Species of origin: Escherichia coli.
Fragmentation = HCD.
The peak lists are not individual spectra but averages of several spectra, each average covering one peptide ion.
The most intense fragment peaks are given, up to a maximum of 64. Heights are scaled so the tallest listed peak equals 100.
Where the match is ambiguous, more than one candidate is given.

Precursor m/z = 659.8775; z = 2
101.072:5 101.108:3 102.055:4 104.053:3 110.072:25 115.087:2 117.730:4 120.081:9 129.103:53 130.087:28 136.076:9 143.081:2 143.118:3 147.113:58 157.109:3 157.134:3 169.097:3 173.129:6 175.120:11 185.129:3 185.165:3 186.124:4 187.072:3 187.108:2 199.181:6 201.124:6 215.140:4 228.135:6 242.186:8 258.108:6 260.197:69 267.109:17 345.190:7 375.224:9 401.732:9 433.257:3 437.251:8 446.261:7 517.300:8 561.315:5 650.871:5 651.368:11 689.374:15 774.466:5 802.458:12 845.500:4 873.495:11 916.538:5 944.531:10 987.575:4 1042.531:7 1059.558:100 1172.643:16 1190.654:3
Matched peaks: 147.113 [y1 +K] | 260.197 [y2 +L] | 375.224 [y3 +D] | 446.261 [y4 +A] | 517.300 [y5 +A] | 433.257 [b3 +RLY] | 561.315 [b4 +Q] | 689.374 [b5 +Q] | 345.190 [b5++] | 802.458 [b6 +L] | 401.732 [b6++] | 873.495 [b7 +A] | 437.251 [b7++] | 944.531 [b8 +A] | 1059.558 [b9 +D] | 1172.643 [b10 +L] | 129.103 [y1-H2O] | 130.087 [y1-NH3] | 242.186 [y2-H2O] | 1042.531 [b9-NH3] | 774.466 [a6] | 845.500 [a7] | 916.538 [a8] | 650.871 [precursor-H2O++] | 651.368 [precursor-NH3++] | 115.087 [int. AA-CO] | 143.081 [int. AA] | 157.134 [int. LA-CO] | 185.129 [int. LA] | 187.072 [int. AD] | 258.108 [int. AAD] | 101.072 [immonium Q] | 101.108 [immonium K] | 136.076 [immonium Y]
Matches:
1) RLYQQLAADLK 99%
Calculated monoisotopic mass: 1317.7405 Da
Backbone bonds with an ion: 8 of 10
From protein: Exu regulon transcriptional regulator (exuR, P0ACL2)
Organism: Escherichia coli
Residues the ladder does not order: R1-Y3